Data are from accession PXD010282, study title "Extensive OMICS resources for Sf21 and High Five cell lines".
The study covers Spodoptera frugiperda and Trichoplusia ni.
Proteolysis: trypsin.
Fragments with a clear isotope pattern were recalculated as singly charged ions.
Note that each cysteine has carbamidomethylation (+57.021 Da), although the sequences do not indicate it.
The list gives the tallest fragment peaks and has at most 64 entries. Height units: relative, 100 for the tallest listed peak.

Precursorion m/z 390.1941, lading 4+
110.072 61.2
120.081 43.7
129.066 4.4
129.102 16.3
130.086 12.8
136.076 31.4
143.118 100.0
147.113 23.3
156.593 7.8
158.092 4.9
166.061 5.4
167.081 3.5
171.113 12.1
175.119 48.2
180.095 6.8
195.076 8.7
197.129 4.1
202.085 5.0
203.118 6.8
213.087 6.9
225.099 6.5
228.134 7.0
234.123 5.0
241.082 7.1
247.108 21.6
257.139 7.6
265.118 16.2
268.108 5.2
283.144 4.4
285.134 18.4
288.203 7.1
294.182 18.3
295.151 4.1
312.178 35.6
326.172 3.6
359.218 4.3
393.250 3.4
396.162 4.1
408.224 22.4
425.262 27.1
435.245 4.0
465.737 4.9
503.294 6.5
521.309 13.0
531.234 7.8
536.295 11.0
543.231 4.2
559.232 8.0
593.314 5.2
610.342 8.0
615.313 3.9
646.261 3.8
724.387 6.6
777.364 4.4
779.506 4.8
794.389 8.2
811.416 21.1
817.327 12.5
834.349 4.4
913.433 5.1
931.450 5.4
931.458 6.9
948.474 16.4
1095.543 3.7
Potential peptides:
  GLEYFHSNGQIHR, probability 99%
Calculated mass: 1556.7484 Da
Mass error: -0.7 ppm
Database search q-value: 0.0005
Precursor neutral mass: 1556.747 Da
Residues whose order the peaks leave open: G1-L2, E3-Y4, G9-Q10
Peak labels:
immonium H: 110.072
immonium F: 120.081
immonium Y: 136.076
a2: 143.118
y2(2+): 156.593
y1-NH3: 158.092
b2: 171.113
y1: 175.119
int. HS: 225.099
int. FH-CO: 257.139
int. FH: 285.134
y2-NH3: 295.151
y2: 312.178
int. HSNG: 396.162
y3: 425.262
y8-H2O(2+): 465.737
y4-NH3: 536.295
y5-NH3: 593.314
y5: 610.342
y6: 724.387
y7-NH3: 794.389
y7: 811.416
y8-NH3: 931.450
y8: 948.474
y9: 1095.543